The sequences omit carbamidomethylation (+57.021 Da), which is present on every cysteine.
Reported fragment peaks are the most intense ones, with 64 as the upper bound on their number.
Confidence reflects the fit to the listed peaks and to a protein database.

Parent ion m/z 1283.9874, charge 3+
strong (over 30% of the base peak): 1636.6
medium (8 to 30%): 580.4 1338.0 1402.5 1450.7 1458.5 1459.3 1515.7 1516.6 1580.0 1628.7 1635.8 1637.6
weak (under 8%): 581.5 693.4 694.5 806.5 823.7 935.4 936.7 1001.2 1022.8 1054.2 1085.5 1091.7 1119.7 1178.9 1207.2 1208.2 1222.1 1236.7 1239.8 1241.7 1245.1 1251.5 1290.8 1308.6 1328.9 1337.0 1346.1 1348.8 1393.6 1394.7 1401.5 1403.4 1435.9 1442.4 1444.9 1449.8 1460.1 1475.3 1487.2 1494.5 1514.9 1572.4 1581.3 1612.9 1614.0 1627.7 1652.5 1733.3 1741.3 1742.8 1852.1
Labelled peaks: 1458.5 = b26^2, 580.4 = y5, 1515.7 = b27^2, 1635.8 = b29^2, 1207.2 = b22^2, 581.5 = y5 M+1, 823.7 = b8, 1612.9 = b15, 1614.0 = b15 M+1, 935.4 = y8, 1119.7 = y19^2, 1001.2 = b18^2, 1290.8 = y11, 806.5 = b8-NH3
Best match: DGQAPLKLPYNATENPYQAANRFLELNQLPLSYT 0.90
PTMs: none; Formula: C174H265N45O54; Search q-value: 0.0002; From protein: Ubiquitin homeostasis protein lub1 (lub1, O94289); Location: 394-427; Protein's organism: Schizosaccharomyces pombe

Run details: The sample under study is from Schizosaccharomyces pombe OY26. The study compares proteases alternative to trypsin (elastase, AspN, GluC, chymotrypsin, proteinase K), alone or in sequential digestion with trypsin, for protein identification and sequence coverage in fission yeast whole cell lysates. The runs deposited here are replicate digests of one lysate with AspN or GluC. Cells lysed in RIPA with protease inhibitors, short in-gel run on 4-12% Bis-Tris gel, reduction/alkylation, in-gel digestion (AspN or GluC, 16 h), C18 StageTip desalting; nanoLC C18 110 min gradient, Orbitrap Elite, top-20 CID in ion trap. Proteins were digested with Asp-N. Mass spectrometer: LTQ Orbitrap Elite. Fragmentation method: CID. Fragment m/z values are accurate only to about 0.5.